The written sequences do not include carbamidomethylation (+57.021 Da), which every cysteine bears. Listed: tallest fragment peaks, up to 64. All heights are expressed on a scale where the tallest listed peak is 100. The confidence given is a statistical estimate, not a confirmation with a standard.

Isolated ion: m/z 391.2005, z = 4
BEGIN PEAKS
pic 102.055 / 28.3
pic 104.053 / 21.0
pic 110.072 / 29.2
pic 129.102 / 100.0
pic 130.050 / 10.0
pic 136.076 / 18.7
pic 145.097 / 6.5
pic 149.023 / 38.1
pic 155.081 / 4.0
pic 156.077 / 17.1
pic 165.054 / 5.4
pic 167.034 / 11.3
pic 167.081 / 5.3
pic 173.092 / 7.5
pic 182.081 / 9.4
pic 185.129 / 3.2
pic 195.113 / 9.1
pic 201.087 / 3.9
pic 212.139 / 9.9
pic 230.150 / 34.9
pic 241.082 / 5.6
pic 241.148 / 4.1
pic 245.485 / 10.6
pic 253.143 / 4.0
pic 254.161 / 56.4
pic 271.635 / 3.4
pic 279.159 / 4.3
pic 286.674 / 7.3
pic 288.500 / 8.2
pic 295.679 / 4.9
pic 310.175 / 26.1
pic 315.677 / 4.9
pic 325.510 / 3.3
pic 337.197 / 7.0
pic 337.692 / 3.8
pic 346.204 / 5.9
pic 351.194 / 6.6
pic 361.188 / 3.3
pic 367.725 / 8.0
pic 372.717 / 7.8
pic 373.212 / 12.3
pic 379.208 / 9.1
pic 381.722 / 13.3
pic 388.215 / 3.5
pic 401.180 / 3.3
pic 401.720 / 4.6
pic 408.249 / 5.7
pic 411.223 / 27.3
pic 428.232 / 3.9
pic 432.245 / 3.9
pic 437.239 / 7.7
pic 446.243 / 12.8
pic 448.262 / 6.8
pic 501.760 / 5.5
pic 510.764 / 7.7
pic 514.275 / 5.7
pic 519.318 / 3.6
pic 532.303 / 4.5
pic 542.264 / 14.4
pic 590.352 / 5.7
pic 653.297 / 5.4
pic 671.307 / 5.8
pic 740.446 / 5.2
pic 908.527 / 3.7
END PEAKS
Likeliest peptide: RPHKATAEEMTKY (high, 99%)
Molecular formula: C67H108N20O21S
Mass error: +0.7 ppm
Explained intensity: 57%
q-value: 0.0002
From protein: Histone deacetylase 2 (HDAC2, Q92769)
Location: 56-68
Organism: Homo sapiens
Precursor neutral mass: 1560.773 Da
Order not shown by the fragments: R1-P2, H3-K4
Peak identities: 102.055 [immonium E] | 104.053 [immonium M] | 110.072 [immonium H] | 136.076 [immonium Y] | 145.097 [int(AT-CO)] | 155.081 [int(AT-H2O)] | 173.092 [int(AT)] | 182.081 [y1] | 201.087 [int(AE)] | 212.139 [int(TK-H2O)] | 230.150 [int(TK)] | 254.161 [b2] | 271.635 [y4 2+] | 286.674 [b5-H2O 2+] | 295.679 [b5 2+] | 310.175 [y2] | 337.197 [b6-H2O 2+] | 337.692 [b6-NH3 2+] | 346.204 [b6 2+] | 361.188 [int(MTK)] | 372.717 [b7-H2O 2+] | 373.212 [b3-H2O] | 381.722 [b7 2+] | 411.223 [y3] | 437.239 [b8-H2O 2+] | 446.243 [b8 2+] | 501.760 [b9-H2O 2+] | 510.764 [b9 2+] | 519.318 [b4] | 542.264 [y4] | 590.352 [b5] | 653.297 [y5-H2O] | 671.307 [y5]

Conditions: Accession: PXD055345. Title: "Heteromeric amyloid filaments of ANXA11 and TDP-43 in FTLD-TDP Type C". The specimen is from Homo sapiens. Sample details: material: prefrontal cortex, sarkosyl-insoluble filament extract; clinical group: FTLD-TDP type C; extract: sarkosyl-insoluble, chymotrypsin digest; fraction: 2. The proteins had been digested by chymotrypsin. Acquisition: HCD on Q Exactive Plus.